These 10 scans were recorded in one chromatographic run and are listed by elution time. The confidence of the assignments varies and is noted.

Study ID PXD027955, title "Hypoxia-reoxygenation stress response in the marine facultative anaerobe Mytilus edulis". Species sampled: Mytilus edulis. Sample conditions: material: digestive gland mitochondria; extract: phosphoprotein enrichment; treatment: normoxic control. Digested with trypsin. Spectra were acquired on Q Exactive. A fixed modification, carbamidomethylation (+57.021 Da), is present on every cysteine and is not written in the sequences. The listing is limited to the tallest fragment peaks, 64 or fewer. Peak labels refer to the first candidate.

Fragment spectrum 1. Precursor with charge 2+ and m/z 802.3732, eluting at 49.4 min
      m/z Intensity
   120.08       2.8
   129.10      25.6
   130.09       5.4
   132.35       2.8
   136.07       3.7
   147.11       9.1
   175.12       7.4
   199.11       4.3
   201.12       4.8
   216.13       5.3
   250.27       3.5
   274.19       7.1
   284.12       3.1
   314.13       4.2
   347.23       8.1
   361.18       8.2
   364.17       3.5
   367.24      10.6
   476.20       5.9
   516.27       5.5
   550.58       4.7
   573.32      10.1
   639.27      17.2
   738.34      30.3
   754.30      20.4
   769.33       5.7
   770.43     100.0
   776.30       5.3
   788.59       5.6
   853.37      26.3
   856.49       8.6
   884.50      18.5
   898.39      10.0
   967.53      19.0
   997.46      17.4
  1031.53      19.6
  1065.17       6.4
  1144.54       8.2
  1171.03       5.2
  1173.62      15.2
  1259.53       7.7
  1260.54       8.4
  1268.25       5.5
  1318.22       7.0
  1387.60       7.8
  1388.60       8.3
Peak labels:
- 175.12: y1 +R
- 769.33: y6
- 898.39: y7 +E
- 997.46: y8 +V
- 1144.54: y9 +F
- 1387.60: y11 +QD
- 216.13: b2 +SK
- 199.11: b2-NH3
- 120.08: immonium F
- 136.07: immonium Y
- 1388.60: y11 iso1
Leading candidate: SKQDFVENYSETR with an M+1 precursor (high, 90%)
PTMs: none; Chemical formula: C68H103N19O26; Stretches of unproven order: S1-K2, Q3-D4, N8-T12

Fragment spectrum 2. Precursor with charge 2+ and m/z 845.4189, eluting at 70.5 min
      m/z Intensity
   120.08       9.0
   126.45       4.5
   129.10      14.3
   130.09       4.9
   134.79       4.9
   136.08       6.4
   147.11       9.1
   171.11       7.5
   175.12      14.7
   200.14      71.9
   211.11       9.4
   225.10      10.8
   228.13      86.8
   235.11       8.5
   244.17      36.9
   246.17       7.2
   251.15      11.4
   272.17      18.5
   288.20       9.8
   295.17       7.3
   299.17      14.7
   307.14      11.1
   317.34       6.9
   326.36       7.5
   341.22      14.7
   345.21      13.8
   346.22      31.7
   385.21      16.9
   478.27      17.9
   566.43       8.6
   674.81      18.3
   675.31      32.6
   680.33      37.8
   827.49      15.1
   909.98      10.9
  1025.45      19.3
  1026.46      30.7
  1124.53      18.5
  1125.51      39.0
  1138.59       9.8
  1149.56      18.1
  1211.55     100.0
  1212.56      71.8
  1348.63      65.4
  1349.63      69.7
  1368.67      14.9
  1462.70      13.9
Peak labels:
- 175.12: y1 +R
- 680.33: y5
- 1025.45: y8 +TED
- 1124.53: y9 +V
- 1211.55: y10 +S
- 1348.63: y11 +H
- 674.81: y11++
- 228.13: b2 +NI
- 341.22: b3 +I
- 478.27: b4 +H
- 211.11: b2-NH3
- 1368.67: b12-NH3
- 200.14: a2
- 225.10: internal-HS
- 251.15: internal-IH
- 120.08: immonium F
- 675.31: y11++ iso1
- 1349.63: y11 iso1
Leading candidate: NIIHSVTEDQFTER with an M+1 precursor (very high, 99%)
PTMs: none; Chemical formula: C72H113N21O26; Stretches of unproven order: N1-I2, T7-D9, Q10-E13

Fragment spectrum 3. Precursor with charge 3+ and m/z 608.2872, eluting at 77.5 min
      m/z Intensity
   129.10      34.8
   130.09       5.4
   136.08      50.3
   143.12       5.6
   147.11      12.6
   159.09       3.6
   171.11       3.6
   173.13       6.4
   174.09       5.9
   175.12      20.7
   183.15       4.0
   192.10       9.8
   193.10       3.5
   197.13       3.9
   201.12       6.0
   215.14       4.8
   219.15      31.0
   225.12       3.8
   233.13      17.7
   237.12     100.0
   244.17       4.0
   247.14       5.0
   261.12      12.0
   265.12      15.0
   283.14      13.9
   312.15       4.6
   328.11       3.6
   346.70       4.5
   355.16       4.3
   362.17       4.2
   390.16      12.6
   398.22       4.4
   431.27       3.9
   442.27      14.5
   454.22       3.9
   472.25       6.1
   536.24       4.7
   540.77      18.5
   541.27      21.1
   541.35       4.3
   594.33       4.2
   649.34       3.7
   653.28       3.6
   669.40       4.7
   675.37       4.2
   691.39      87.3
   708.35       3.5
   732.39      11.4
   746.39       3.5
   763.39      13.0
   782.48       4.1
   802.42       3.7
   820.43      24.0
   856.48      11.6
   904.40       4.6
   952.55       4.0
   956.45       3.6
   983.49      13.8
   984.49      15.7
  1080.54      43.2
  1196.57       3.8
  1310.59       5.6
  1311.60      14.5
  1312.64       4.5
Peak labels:
- 175.12: y1 +R
- 431.27: y3 +QK
- 594.33: y4 +Y
- 691.39: y5 +P
- 820.43: y6 +E
- 983.49: y7 +Y
- 1080.54: y8 +P
- 540.77: y8++
- 1310.59: y10 +DD
- 265.12: b2 +TY
- 802.42: y6-H2O
- 237.12: a2
- 219.15: internal-FV-CO
- 233.13: internal-PY-CO
- 247.14: internal-FV
- 261.12: internal-PY
- 328.11: internal-DDP
- 362.17: internal-FVD
- 390.16: internal-PYE
- 136.08: immonium Y
- 541.27: y8++ iso1
- 984.49: y7 iso1
- 1311.60: y10 iso1
Leading candidate: TYFVDDPYEPYQKR with an M+2 precursor (very high, 99%)
PTMs: none; Chemical formula: C85H117N19O26; Stretches of unproven order: T1-Y2, F3-V4, Q12-K13

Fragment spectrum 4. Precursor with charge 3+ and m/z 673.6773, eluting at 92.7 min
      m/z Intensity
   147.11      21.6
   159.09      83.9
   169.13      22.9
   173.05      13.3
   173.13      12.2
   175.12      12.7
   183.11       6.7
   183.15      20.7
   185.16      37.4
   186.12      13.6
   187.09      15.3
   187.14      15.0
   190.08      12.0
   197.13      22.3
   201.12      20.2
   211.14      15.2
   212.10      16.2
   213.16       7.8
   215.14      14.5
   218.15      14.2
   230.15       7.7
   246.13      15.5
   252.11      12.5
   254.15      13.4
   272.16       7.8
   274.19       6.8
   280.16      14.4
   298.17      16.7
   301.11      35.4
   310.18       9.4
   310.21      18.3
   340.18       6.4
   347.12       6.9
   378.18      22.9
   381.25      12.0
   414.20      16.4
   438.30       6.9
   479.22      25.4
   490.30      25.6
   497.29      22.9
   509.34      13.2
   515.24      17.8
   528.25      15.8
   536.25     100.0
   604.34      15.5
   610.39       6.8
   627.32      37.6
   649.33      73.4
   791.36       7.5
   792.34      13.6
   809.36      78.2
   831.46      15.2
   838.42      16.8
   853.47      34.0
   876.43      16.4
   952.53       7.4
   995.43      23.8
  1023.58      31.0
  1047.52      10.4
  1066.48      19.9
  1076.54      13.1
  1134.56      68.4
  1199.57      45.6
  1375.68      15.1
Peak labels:
- 147.11: y1 +K
- 218.15: y2 +A
- 378.18: y3 +C
- 479.22: y4 +T
- 536.25: y5 +G
- 649.33: y6 +I
- 809.36: y7 +C
- 995.43: y8 +W
- 1066.48: y9 +A
- 1375.68: y12 +PIV
- 173.05: b2 +DG
- 301.11: b3 +Q
- 515.24: b5 +IT
- 853.47: b8 +KPI
- 952.53: b9 +V
- 1023.58: b10 +A
- 201.12: y2-NH3
- 791.36: y7-H2O
- 792.34: y7-NH3
- 183.15: internal-PI-CO
- 185.16: internal-IV-CO
- 187.14: internal-IT-CO
- 197.13: internal-IT-H2O
- 211.14: internal-PI
- 213.16: internal-IV
- 215.14: internal-IT
- 230.15: internal-TK
- 254.15: internal-IGT-H2O
- 272.16: internal-IGT
- 310.21: internal-PIV
- 347.12: internal-WC
- 381.25: internal-PIVA
- 438.30: internal-KPIV
- 159.09: immonium W
Leading candidate: DGQITKPIVAWCIGTCAK with an M+1 precursor (very high, 99%)
PTMs: only the fixed ones; Chemical formula: C88H144N24O26S2; Stretches of unproven order: D1-G2, I4-T5, P7-I8

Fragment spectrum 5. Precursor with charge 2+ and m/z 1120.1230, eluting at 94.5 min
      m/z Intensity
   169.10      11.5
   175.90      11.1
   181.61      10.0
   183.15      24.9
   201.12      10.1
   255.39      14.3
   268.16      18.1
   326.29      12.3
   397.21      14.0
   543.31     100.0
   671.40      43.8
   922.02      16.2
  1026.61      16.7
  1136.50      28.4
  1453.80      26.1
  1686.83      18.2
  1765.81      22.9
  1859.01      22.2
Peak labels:
- 543.31: y5
- 671.40: y6 +K
- 1026.61: y9 +QQV
- 268.16: b3 +LGP
- 169.10: internal-PA
- 201.12: internal-SL
- 397.21: internal-PALD
Leading candidate: LGPIFEQSLVQQQVKPALDK with an M+1 precursor (very low, 20%) / LGPIFEQSLVQ[Deamidated]QQVKPALDK (very low, 15%) / LGPIFEQ[Deamidated]SLVQQQVKPALDK (very low, 15%)
Either deamidation, or the instrument picked a heavier isotope.

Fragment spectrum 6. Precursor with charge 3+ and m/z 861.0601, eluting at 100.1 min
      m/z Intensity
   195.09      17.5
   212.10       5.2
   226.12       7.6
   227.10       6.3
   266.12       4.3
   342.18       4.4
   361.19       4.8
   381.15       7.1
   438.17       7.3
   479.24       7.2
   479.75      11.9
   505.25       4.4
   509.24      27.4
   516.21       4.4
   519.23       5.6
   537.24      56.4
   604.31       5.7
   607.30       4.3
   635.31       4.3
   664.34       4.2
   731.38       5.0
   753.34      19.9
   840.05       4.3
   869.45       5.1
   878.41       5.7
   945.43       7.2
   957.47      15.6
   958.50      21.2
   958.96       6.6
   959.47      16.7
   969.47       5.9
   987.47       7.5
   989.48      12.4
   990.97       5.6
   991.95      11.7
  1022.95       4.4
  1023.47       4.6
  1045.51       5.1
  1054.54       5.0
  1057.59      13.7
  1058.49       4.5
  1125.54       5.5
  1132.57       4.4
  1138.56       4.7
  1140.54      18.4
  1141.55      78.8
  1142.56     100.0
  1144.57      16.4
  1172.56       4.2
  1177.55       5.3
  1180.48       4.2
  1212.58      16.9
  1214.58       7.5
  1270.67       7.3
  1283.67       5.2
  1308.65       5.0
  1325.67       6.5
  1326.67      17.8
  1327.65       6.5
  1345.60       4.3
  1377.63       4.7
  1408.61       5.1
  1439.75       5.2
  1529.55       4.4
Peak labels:
- 195.09: b2 +HG
- 266.12: b3 +A
- 381.15: b4 +D
- 438.17: b5 +G
- 537.24: b6 +V
- 878.41: b9 +PPF
- 519.23: b6-H2O
- 509.24: a6
Leading candidate: HGADGVPPFYIHTM[Oxidation]STFTGFMLH with an M+2 precursor (low, 50%) / HGADGVPPFYIHTMSTFTGFM[Oxidation]LH with an M+2 precursor (very low, 20%)
Same sequence; the site is what is uncertain.

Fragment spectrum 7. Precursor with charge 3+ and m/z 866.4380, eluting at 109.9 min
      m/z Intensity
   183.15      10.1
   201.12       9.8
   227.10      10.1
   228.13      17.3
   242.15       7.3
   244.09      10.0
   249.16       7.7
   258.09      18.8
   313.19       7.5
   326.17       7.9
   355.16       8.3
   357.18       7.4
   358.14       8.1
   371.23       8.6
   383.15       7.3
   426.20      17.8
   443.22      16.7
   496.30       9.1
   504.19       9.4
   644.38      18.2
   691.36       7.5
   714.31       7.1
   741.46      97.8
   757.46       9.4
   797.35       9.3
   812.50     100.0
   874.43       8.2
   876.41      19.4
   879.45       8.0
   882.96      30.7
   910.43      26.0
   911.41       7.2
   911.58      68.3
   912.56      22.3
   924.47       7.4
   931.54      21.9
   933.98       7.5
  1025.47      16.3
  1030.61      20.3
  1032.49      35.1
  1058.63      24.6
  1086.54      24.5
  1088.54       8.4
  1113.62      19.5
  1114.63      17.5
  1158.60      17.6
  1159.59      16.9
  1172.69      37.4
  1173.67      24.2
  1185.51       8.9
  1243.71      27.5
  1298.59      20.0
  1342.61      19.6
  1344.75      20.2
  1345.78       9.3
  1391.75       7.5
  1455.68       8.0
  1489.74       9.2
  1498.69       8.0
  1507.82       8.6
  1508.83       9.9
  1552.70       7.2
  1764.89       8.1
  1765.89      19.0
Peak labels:
- 741.46: y6
- 371.23: y6++
- 812.50: y7 +A
- 1058.63: y9 +FV
- 1172.69: y10 +N
- 1243.71: y11 +A
- 1344.75: y12 +T
- 1507.82: y13 +Y
- 1764.89: y15 +PC
- 882.96: y15++
- 358.14: b4
- 874.43: y15-NH3++
- 924.47: y16-H2O++
- 714.31: b7-NH3
- 1025.47: b10-CH4SO
- 227.10: internal-PE
- 258.09: internal-PC
- 326.17: internal-PEV
- 1508.83: y13 iso1
- 1765.89: y15 iso1
Leading candidate: ADNGLLM[Oxidation]TPCYTANFVAPEVLKR with an M+1 precursor (high, 90%)
PTMs: oxidation on M7; Chemical formula: C114H182N30O35S2; Stretches of unproven order: A1-G4, L5-T8, P9-C10, F15-V16, P18-R23

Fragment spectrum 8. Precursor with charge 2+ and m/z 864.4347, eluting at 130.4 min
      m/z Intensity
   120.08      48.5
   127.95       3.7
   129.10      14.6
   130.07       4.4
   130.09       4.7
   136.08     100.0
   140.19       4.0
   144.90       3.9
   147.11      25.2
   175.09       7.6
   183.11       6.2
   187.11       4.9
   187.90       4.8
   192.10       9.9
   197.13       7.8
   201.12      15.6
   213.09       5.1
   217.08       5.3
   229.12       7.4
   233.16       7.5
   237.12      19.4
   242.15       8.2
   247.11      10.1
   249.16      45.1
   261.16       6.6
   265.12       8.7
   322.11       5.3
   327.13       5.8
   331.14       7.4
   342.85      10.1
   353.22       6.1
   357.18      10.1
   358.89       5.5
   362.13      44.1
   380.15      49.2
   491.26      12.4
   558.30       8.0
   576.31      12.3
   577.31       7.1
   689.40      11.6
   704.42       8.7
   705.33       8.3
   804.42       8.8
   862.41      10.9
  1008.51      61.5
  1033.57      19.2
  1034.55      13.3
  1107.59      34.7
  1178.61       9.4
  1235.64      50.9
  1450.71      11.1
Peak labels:
- 147.11: y1 +K
- 576.31: y4 +W[Oxidation]QV
- 689.40: y5 +L
- 804.42: y6 +D
- 1008.51: y8 +GF
- 1107.59: y9 +V
- 1178.61: y10 +A
- 1235.64: y11 +G
- 265.12: b2 +YT
- 380.15: b3 +D
- 129.10: y1-H2O
- 130.09: y1-NH3
- 558.30: y4-H2O
- 247.11: b2-H2O
- 362.13: b3-H2O
- 237.12: a2
- 201.12: internal-DI-CO
- 217.08: internal-TD
- 229.12: internal-DI
- 242.15: internal-IGA
- 331.14: internal-W[Oxidation]Q
- 357.18: internal-DIGA
- 120.08: immonium F
- 136.08: immonium Y
Leading candidate: YTDIGAVGFDLW[Oxidation]QVK (moderate, 70%)

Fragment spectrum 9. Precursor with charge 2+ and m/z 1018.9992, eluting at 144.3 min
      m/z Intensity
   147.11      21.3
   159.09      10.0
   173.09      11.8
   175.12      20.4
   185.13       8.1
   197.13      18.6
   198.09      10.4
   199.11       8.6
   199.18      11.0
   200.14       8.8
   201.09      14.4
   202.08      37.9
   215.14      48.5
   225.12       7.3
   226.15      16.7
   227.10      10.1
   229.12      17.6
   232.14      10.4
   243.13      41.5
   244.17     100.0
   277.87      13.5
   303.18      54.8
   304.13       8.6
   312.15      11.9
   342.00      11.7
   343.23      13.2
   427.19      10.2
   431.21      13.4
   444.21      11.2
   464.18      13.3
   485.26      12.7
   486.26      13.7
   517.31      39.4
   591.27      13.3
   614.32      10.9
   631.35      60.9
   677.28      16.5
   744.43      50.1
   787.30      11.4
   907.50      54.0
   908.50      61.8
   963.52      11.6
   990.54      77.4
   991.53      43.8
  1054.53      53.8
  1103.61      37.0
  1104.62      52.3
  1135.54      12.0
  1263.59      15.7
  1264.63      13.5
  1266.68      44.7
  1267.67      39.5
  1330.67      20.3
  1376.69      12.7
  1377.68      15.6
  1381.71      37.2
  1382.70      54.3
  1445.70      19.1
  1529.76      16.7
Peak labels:
- 175.12: y1 +R
- 232.14: y2 +G
- 303.18: y3 +A
- 517.31: y5 +TI
- 631.35: y6 +N
- 744.43: y7 +L
- 907.50: y8 +Y
- 1054.53: y9 +M[Oxidation]
- 1330.67: y11 +YL
- 1445.70: y12 +D
- 243.13: b2 +EI
- 444.21: b4 +SN
- 591.27: b5 +F
- 614.32: y6-NH3
- 990.54: y9-CH4SO
- 1103.61: y10-CH4SO
- 1266.68: y11-CH4SO
- 1381.71: y12-CH4SO
- 225.12: b2-H2O
- 312.15: b3-H2O
- 427.19: b4-NH3
- 215.14: a2
- 464.18: internal-SNFD
- 908.50: y8 iso1
- 1104.62: y10-CH4SO iso1
- 1382.70: y12-CH4SO iso1
Leading candidate: EISNFDYLM[Oxidation]YLNTIAGR with an M+1 precursor (very high, 99%)
PTMs: oxidation on M9; Chemical formula: C91H138N22O29S; Stretches of unproven order: E1-I2, S3-N4, Y7-L8, T13-I14

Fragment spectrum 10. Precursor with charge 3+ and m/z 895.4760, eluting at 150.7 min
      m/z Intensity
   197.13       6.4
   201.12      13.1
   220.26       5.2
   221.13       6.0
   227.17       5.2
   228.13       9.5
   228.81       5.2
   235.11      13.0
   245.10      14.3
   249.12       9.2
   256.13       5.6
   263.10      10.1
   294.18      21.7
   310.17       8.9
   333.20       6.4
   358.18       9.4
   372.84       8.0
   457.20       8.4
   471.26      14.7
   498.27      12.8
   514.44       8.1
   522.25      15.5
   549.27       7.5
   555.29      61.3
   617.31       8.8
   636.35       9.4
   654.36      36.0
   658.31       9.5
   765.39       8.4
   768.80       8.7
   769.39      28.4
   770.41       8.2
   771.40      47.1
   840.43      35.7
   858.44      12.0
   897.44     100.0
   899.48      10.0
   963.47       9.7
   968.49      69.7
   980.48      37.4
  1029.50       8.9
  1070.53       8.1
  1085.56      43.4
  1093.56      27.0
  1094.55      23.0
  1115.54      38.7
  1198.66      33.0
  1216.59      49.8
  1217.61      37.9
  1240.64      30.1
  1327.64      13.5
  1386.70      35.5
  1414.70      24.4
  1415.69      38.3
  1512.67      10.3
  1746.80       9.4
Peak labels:
- 294.18: y2 +FK
- 221.13: y3++ +F
- 498.27: y4 +G
- 555.29: y5 +G
- 654.36: y6 +V
- 769.39: y7 +D
- 840.43: y8 +A
- 897.44: y9 +G
- 968.49: y10 +A
- 1115.54: y11 +F
- 1216.59: y12 +T
- 1386.70: y14 +GI
- 658.31: b6
- 771.40: b7 +L
- 858.44: b8 +S
- 1085.56: b10 +LN
- 1198.66: b11 +L
- 549.27: y11-H2O++
- 1240.64: y24-NH3++
- 201.12: internal-LS
- 227.17: internal-LL
- 228.13: internal-LN
- 245.10: internal-PM[Oxidation]
- 249.12: internal-TF
- 358.18: internal-PM[Oxidation]L
- 471.26: internal-PM[Oxidation]LL
Leading candidate: VSNPM[Oxidation]LLSLNLVGITFAGADVGGFFK with an M+1 precursor (very high, 98%)
PTMs: oxidation on M5; Chemical formula: C124H195N29O35S; Stretches of unproven order: V1-L6, L9-N10, G13-I14, F25-K26